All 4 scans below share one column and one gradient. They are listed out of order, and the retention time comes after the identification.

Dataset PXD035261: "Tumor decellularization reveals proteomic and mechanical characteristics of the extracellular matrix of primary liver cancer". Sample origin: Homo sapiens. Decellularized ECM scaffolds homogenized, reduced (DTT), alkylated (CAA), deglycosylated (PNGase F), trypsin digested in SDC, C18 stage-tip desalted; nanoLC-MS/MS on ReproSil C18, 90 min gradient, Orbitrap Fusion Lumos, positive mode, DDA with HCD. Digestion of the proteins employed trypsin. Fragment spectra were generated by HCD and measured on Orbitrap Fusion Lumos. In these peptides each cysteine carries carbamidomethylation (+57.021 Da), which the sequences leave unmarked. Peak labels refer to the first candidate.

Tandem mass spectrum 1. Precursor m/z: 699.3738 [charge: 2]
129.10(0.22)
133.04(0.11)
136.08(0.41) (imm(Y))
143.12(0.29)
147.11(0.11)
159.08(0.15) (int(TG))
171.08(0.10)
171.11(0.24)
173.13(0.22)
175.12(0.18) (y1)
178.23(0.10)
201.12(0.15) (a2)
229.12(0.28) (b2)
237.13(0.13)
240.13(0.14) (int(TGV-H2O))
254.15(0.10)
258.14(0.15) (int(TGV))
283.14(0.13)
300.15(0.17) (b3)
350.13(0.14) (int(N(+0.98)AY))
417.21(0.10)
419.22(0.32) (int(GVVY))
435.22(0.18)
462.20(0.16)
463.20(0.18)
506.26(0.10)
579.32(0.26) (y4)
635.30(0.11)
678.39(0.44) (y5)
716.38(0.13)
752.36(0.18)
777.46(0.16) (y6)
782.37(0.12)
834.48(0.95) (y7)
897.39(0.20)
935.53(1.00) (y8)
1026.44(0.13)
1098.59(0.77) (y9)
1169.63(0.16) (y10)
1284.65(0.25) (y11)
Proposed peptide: LN(+0.98)AYTGVVYLQR
Reliability: 0.99
Recorded at 71.3 min

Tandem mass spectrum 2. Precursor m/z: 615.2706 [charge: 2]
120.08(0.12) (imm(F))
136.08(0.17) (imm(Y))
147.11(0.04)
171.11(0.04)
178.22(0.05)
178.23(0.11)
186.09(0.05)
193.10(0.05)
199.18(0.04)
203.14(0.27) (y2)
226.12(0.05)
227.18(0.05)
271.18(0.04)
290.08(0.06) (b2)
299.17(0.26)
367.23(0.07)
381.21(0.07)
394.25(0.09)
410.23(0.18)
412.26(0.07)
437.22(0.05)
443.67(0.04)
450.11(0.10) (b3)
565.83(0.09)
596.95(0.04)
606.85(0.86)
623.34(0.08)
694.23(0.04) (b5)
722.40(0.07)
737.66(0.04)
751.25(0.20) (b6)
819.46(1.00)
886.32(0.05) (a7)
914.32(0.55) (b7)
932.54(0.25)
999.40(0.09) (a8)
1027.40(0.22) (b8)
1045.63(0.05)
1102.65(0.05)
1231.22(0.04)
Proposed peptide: CECPFGYILA
Reliability: 0.99
Recorded at 103.3 min

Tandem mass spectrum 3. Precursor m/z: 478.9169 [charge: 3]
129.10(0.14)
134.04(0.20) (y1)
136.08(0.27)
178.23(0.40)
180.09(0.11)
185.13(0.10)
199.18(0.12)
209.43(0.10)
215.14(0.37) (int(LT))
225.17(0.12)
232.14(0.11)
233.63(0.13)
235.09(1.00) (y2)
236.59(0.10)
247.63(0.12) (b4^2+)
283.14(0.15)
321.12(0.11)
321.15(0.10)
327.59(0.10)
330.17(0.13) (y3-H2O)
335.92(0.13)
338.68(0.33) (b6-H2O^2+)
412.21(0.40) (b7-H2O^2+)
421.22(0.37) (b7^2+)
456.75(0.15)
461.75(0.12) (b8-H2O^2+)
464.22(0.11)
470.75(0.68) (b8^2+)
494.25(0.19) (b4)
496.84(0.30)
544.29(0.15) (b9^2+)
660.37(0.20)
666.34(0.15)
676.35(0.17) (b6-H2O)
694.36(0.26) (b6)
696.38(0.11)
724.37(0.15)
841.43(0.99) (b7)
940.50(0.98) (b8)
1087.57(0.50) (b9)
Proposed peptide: RHAELSFVFLTD
Reliability: 0.99
Recorded at 91.4 min

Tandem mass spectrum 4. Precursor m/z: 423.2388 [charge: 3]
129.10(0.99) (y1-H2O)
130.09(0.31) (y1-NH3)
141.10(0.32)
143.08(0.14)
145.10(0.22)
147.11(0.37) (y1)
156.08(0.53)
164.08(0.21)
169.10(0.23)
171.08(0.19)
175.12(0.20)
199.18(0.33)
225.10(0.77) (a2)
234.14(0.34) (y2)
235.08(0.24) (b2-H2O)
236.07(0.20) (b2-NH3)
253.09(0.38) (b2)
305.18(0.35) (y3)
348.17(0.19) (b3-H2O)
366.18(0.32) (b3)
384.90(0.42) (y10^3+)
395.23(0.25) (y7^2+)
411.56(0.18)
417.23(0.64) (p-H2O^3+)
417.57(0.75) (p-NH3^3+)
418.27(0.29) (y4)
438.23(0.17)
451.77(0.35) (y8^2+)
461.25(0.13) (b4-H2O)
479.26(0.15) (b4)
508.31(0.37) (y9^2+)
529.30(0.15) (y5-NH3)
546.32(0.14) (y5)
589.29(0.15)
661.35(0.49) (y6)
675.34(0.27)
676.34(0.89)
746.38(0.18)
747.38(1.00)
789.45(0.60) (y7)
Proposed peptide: N(+0.98)HIIKDQLASK
Reliability: 0.99
Recorded at 29.3 min